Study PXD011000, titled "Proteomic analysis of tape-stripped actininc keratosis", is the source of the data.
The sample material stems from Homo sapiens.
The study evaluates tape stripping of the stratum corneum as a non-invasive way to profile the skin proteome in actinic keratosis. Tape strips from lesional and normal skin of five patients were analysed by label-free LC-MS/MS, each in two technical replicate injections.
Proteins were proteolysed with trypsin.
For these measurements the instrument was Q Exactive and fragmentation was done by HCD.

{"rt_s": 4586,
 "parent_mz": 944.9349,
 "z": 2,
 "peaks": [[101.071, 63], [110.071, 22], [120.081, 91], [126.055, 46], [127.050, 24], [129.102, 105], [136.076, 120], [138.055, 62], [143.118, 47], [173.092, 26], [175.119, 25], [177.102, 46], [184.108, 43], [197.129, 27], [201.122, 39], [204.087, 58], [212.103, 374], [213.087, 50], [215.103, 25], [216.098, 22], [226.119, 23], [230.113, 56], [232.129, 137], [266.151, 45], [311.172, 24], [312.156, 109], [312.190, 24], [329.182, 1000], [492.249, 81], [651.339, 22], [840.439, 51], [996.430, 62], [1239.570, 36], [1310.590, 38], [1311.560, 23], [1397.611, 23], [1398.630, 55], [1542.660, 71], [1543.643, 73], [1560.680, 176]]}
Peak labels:
m/z 329.182: y3
m/z 212.103: int. PN
m/z 1560.680: b14
m/z 232.129: y2
m/z 136.076: imm Y
m/z 312.156: y3-NH3
m/z 492.249: y4
m/z 1543.643: b14-NH3
m/z 1542.660: b14-H2O
m/z 996.430: b8
m/z 230.113: int. AAS
m/z 184.108: int. PN-CO
m/z 1310.590: b12
m/z 1239.570: b11
m/z 173.092: int. AT
m/z 215.103: y2-NH3
m/z 311.172: y3-H2O
m/z 226.119: b2-H2O
m/z 1397.611: b13
m/z 110.071: imm H
Top hit: DKNNH(+57.02)C(+57.02)GIATAASYPNV
Certainty: 20%
Could also be: (+57.02)-DKNNHC(+57.02)GIATAASYPNV (prob. 15%)